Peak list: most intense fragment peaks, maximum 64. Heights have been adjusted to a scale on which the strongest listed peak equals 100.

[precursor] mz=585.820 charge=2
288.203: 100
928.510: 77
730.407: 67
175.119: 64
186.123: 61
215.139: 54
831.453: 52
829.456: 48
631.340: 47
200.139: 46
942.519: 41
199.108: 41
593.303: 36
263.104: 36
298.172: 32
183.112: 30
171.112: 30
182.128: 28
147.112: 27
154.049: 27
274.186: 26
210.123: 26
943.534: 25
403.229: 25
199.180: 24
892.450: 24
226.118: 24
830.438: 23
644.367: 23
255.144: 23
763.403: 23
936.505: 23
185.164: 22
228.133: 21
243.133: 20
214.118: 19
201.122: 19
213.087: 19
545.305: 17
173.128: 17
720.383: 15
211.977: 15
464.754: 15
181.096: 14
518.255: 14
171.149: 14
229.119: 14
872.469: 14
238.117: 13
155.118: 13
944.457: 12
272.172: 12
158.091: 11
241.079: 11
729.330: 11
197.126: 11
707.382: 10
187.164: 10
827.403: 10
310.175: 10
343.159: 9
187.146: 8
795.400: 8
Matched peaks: y1 175.119 | y2 274.186 | y3 403.229 | y4 518.255 | y5 631.340 | y6 730.407 | y7 831.453 | y8 928.510 | y8^2+ 464.754 | b2 243.133 | y1-17 158.091 | a2 215.139
Peptide matches: {"LEPTVIDEVR": "very high, 99%"}
Modified residues: none
Formula: C51H87N13O18
Calculated monoisotopic mass: 1169.6292 Da
Bond coverage: 8 of 9
Neutral mass: 1169.625 Da
Order not fixed by the main ion series: L1-E2

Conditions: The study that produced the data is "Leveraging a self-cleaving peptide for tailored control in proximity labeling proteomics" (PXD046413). Sample origin: Homo sapiens. Recorded for this sample: material: cells; extract: streptavidin pull-down of biotinylated proteins. The protease used was trypsin. Acquisition was done on Q Exactive HF. Where isotope peaks gave a fragment's charge, it was converted to its singly charged m/z.